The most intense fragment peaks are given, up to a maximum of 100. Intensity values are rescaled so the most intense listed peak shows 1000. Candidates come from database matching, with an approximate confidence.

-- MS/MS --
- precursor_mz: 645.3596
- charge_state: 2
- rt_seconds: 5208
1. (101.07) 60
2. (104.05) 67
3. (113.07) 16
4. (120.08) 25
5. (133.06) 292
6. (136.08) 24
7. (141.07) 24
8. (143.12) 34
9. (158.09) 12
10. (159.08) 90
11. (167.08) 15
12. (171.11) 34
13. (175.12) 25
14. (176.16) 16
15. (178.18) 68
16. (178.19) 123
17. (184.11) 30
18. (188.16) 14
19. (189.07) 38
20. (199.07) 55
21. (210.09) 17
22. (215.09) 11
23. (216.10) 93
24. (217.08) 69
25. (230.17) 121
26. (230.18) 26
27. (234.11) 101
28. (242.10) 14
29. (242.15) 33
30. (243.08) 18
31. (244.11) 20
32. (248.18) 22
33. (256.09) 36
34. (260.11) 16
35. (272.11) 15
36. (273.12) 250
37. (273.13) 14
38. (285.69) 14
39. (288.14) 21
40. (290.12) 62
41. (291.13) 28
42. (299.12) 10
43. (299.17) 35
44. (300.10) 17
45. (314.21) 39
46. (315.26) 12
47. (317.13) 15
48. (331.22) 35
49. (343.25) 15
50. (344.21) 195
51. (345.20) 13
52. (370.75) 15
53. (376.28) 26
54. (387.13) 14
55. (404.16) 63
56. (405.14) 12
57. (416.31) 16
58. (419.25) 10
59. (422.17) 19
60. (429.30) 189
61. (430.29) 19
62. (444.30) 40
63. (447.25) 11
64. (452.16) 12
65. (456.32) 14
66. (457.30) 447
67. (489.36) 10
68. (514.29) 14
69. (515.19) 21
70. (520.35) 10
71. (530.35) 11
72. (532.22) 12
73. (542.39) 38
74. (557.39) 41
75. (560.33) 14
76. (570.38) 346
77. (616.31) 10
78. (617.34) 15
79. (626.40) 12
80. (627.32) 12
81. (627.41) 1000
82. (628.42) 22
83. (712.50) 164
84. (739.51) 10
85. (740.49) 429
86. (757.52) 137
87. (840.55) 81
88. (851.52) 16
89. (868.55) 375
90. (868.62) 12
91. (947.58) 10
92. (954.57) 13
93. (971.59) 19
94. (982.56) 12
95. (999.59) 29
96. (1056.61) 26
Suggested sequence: (+229.16)-NIIGLQMGTN, 99%
PTMs: a TMT 6/10/11-plex tag on the N-terminus
Theoretical neutral mass: 1288.7012 Da
Mass error: +2.7 ppm
Organism: Homo sapiens
Order not fixed by the main ion series: none
Fragment annotation:
627.41 b4
457.30 b2
740.49 b5
868.55 b6
570.38 b3
133.06 y1
273.12 y3-H2O
344.21 b1
429.30 a2
712.50 a5
230.17 tag ion
234.11 y2
216.10 y2-H2O
159.08 internal-GT
840.55 a6
217.08 y2-NH3
104.05 Imm-M
404.16 y4-H2O
290.12 internal-MGT
101.07 Imm-Q
542.39 a3
189.07 internal-MG
299.17 internal-GLQ
143.12 internal-IG-CO
171.11 internal-IG
242.15 internal-LQ
999.59 b7
291.13 y3
1056.61 b8
141.07 internal-GT-H2O
422.17 y4
971.59 a7
260.11 internal-QM
851.52 b6-NH3
272.11 internal-MGT-H2O
317.13 internal-QMG
982.56 b7-NH3
405.14 y4-NH3
532.22 y5-H2O

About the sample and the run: This sample is of Homo sapiens origin. Protein cleavage by trypsin. Recorded with HCD fragmentation (instrument: Q Exactive).